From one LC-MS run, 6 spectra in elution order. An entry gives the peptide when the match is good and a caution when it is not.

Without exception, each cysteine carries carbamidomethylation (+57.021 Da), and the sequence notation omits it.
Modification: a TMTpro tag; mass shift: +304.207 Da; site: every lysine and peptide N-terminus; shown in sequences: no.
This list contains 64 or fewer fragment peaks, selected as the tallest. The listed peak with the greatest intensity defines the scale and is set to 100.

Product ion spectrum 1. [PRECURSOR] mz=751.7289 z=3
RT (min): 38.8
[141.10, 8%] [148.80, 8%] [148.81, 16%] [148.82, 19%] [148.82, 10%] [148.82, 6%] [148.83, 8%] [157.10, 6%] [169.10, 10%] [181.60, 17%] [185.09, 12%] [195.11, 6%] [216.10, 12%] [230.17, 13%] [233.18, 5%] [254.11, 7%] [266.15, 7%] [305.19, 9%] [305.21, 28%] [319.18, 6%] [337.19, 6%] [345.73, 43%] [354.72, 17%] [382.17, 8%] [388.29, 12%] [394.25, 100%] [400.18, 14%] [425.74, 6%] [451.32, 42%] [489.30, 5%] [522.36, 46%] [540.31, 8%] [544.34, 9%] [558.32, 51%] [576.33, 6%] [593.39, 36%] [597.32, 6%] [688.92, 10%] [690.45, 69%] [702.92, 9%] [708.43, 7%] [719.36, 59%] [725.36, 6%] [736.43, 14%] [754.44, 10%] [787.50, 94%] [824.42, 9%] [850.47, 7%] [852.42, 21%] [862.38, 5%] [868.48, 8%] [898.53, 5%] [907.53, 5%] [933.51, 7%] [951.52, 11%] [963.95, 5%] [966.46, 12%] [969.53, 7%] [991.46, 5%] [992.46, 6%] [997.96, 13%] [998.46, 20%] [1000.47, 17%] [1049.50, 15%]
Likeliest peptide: PSS[+79.9663]PVNTPSSQPPAAK (0.98)
Molecular formula: C83[13C]14H160N21[15N]4O33P
Observed mass: 2252.165 Da
Labelled peaks: 394.25 -> y5++ | 787.50 -> y5+ | 690.45 -> y4+ | 558.32 -> b3-H3PO4+ | 522.36 -> y2+ | 345.73 -> y4++ | 451.32 -> y1+ | 593.39 -> y3+ | 305.21 -> cleaved tag | 852.42 -> b5+ | 1049.50 -> b7-H2O+ | 400.18 -> int. NTPS | 185.09 -> int. PS | 216.10 -> int. NT | 966.46 -> b6+ | 169.10 -> int. PA | 754.44 -> b5-H3PO4+ | 824.42 -> a5+ | 141.10 -> int. PA-CO | 868.48 -> b6-H3PO4+ | 266.15 -> int. PPA | 969.53 -> b7-H3PO4+ | 157.10 -> int. PS-CO | 195.11 -> int. PP | 337.19 -> int. PPAA | 489.30 -> b2+ | 898.53 -> y6-NH3+

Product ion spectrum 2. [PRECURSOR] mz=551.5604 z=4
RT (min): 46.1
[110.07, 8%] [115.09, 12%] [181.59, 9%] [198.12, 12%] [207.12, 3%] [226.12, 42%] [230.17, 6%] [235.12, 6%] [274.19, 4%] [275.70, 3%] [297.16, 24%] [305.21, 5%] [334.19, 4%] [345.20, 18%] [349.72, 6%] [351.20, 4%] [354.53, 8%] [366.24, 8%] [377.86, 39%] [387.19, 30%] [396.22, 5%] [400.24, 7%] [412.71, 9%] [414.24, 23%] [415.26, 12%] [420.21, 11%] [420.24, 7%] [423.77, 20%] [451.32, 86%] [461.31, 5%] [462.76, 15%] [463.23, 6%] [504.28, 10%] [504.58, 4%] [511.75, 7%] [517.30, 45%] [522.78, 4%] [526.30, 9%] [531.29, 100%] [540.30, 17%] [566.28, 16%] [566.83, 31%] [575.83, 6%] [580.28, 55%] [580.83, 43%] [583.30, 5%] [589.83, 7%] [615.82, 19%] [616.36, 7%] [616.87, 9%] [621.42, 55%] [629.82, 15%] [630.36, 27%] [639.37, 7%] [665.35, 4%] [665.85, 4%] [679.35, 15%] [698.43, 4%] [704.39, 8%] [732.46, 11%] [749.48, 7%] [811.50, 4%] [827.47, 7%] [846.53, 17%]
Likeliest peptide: RPAS[+79.9663]EPHVVPQAVK (0.99)
Molecular formula: C83[13C]14H162N23[15N]4O28P
Observed mass: 2202.212 Da
Labelled peaks: 531.29 -> b7-H3PO4++ | 451.32 -> y1+ | 621.42 -> y3+ | 580.28 -> b7++ | 580.83 -> b8-H3PO4++ | 226.12 -> int. PQ | 387.19 -> b7+++ | 630.36 -> b9-H3PO4++ | 297.16 -> int. PQA | 414.24 -> b5-H3PO4++ | 423.77 -> y5++ | 846.53 -> y5+ | 679.35 -> b9++ | 629.82 -> b8++ | 462.76 -> b6-H3PO4++ | 415.26 -> y5-NH3++ | 198.12 -> int. PQ-CO | 732.46 -> y4-NH3+ | 420.21 -> b8+++ | 110.07 -> H immonium | 749.48 -> y4+ | 827.47 -> b5-H3PO4+ | 511.75 -> b6++ | 349.72 -> b4-H3PO4++ | 235.12 -> int. PH | 463.23 -> b5++ | 461.31 -> b1+ | 305.21 -> cleaved tag | 396.22 -> int. VPQA | 698.43 -> b4-H3PO4+ | 334.19 -> int. PHV | 207.12 -> int. PH-CO | 275.70 -> y2++

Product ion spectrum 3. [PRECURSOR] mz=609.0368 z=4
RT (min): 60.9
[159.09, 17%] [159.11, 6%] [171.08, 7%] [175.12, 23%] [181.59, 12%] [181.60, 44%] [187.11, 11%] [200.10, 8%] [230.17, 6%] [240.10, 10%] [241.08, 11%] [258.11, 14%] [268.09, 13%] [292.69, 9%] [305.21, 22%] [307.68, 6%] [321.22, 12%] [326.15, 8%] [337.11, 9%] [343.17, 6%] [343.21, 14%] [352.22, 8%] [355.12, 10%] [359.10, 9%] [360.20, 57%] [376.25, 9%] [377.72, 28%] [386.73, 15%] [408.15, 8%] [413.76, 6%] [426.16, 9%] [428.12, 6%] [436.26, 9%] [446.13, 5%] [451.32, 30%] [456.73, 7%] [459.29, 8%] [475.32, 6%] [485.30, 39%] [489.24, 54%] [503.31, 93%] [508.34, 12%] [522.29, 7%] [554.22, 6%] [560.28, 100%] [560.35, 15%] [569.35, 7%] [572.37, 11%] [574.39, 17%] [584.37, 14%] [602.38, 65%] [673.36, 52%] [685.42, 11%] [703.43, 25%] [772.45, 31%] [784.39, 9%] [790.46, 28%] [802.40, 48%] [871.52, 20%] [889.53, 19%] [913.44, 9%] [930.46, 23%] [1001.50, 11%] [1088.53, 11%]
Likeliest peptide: PTVTSVCS[+79.9663]ESAQELAEGQR (0.80); or PTVTS[+79.9663]VCSESAQELAEGQR (0.10); or PTVTSVCSES[+79.9663]AQELAEGQR (0.05)
Observed mass: 2432.118 Da
Labelled peaks, assuming the first: 560.28 -> y5+ | 503.31 -> b2+ | 602.38 -> b3+ | 360.20 -> y3+ | 489.24 -> y4+ | 673.36 -> y6+ | 802.40 -> y7+ | 485.30 -> b2-H2O+ | 772.45 -> b5-H2O+ | 790.46 -> b5+ | 703.43 -> b4+ | 930.46 -> y8+ | 175.12 -> y1+ | 305.21 -> cleaved tag | 871.52 -> b6-H2O+ | 889.53 -> b6+ | 574.39 -> a3+ | 258.11 -> int. QE | 584.37 -> b3-H2O+ | 685.42 -> b4-H2O+ | 187.11 -> int. SV | 1001.50 -> y9+ | 1088.53 -> y10+ | 240.10 -> int. QE-H2O | 913.44 -> y8-NH3+ | 784.39 -> y7-H2O+ | 200.10 -> int. AQ | 456.73 -> y8-H2O++ | 159.11 -> int. SV-CO | 475.32 -> a2+ | 343.17 -> y3-NH3+

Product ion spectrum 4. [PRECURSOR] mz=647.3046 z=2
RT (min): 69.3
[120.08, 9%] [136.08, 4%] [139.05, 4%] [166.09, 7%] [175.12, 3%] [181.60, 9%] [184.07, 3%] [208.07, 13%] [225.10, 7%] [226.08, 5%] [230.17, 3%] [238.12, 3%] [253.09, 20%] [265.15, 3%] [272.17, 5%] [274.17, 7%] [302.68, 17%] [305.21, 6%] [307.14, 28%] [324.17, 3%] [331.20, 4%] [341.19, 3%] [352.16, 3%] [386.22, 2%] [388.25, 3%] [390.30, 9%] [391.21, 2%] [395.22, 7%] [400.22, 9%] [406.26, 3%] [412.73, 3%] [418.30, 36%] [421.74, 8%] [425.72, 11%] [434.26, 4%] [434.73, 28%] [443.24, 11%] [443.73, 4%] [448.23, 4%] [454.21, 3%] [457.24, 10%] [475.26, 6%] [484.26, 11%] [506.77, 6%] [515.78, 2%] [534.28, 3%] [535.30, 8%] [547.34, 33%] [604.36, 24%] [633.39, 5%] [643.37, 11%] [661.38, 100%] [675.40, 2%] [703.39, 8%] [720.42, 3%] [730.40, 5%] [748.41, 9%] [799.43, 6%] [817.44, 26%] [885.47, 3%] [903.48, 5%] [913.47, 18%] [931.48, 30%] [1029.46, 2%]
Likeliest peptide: IEGGSS[+79.9663]NVF (0.95)
Molecular formula: C47[13C]7H86N11[15N]2O21P
Observed mass: 1292.595 Da
Labelled peaks: 661.38 -> b4+ | 418.30 -> b1+ | 547.34 -> b2+ | 931.48 -> b7-H3PO4+ | 817.44 -> b6-H3PO4+ | 604.36 -> b3+ | 643.37 -> b4-H2O+ | 120.08 -> F immonium | 390.30 -> a1+ | 748.41 -> b5+ | 166.09 -> y1+ | 305.21 -> cleaved tag | 633.39 -> a4+ | 730.40 -> b5-H2O+ | 720.42 -> a5+ | 265.15 -> y2+ | 1029.46 -> b7+

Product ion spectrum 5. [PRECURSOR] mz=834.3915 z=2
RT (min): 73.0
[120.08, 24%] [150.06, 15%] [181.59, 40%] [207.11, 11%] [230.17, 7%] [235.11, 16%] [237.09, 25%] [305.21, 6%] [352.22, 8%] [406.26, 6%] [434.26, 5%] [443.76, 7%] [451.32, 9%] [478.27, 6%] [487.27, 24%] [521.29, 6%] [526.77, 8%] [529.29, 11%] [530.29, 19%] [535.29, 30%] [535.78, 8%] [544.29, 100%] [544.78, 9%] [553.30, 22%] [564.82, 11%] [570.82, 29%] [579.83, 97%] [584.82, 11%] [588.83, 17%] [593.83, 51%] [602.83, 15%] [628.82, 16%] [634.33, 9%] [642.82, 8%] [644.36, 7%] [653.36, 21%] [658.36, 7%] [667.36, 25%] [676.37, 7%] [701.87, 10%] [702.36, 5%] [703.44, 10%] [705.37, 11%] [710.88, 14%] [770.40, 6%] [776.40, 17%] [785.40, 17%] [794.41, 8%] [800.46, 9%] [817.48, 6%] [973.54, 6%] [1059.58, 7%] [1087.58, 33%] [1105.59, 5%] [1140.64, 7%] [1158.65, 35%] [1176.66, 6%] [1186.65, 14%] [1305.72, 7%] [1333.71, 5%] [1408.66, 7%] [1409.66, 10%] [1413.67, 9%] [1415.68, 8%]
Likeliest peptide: RIEGGS[+79.9663]SNVFSM (0.80); or RIEGGSS[+79.9663]NVFSM (0.20)
Observed mass: 1666.768 Da
Labelled peaks, assuming the first: 544.29 -> b8-H3PO4++ | 593.83 -> b9-H3PO4++ | 1087.58 -> b8-H3PO4+ | 237.09 -> y2+ | 667.36 -> b10-H3PO4++ | 487.27 -> b7-H3PO4++ | 120.08 -> F immonium | 785.40 -> precursor-H3PO4++ | 150.06 -> y1+ | 710.88 -> b11-H3PO4++ | 1186.65 -> b9-H3PO4+ | 703.44 -> b3+ | 1413.67 -> b10-H2O+ | 800.46 -> b5-NH3+ | 642.82 -> b9++ | 443.76 -> b6-H3PO4++ | 973.54 -> b7-H3PO4+ | 305.21 -> cleaved tag | 817.48 -> b5+ | 1333.71 -> b10-H3PO4+

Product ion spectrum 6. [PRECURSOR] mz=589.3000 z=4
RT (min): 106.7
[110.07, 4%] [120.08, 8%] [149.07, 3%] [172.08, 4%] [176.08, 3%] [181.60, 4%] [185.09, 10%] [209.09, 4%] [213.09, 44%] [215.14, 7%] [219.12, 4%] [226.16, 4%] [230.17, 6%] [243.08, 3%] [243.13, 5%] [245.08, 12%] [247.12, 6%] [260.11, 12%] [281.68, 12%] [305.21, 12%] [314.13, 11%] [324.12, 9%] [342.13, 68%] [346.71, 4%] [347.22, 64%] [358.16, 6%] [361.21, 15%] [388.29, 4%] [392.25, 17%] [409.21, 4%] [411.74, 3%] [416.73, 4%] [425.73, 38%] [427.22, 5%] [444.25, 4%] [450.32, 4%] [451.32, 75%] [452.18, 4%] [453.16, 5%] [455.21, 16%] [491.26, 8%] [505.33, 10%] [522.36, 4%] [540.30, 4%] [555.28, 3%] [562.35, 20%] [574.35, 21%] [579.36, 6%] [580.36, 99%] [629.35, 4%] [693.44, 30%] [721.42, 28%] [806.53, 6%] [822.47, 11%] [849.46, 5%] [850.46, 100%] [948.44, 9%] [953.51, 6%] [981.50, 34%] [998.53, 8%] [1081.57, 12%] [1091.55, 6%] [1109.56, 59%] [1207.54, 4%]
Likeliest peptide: SLS[+79.9663]FEMQPDELLEK (0.99)
Molecular formula: C89[13C]14H167N18[15N]4O35PS
Observed mass: 2353.171 Da
Labelled peaks: 850.46 -> b5-H3PO4+ | 580.36 -> y2+ | 451.32 -> y1+ | 342.13 -> int. PDE | 1109.56 -> b7-H3PO4+ | 213.09 -> int. PD | 981.50 -> b6-H3PO4+ | 693.44 -> y3+ | 721.42 -> b4-H3PO4+ | 574.35 -> b3-H3PO4+ | 562.35 -> y2-H2O+ | 392.25 -> b1+ | 455.21 -> int. PDEL | 245.08 -> int. DE | 305.21 -> cleaved tag | 281.68 -> y2-H2O++ | 260.11 -> int. MQ | 505.33 -> b2+ | 185.09 -> int. PD-CO | 948.44 -> b5+ | 324.12 -> int. PDE-H2O | 120.08 -> F immonium | 215.14 -> int. EL-CO | 358.16 -> int. DEL | 806.53 -> y4+ | 243.13 -> int. EL | 1207.54 -> b7+ | 226.16 -> y1++ | 629.35 -> y8-H2O++

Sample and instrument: The specimen is from Mus musculus. The study asks which genetic factors drive protein phosphorylation across genetically diverse mice. Heart, kidney and liver from one male and one female mouse of each of 58 Collaborative Cross strains were profiled for proteins, phosphopeptides and transcripts. Phosphorylation QTL were mapped and mediation analysis identified kinases and other regulators. Each run is a TMT multiplex of many mice. Digestion enzyme: trypsin. Spectra were acquired by HCD fragmentation.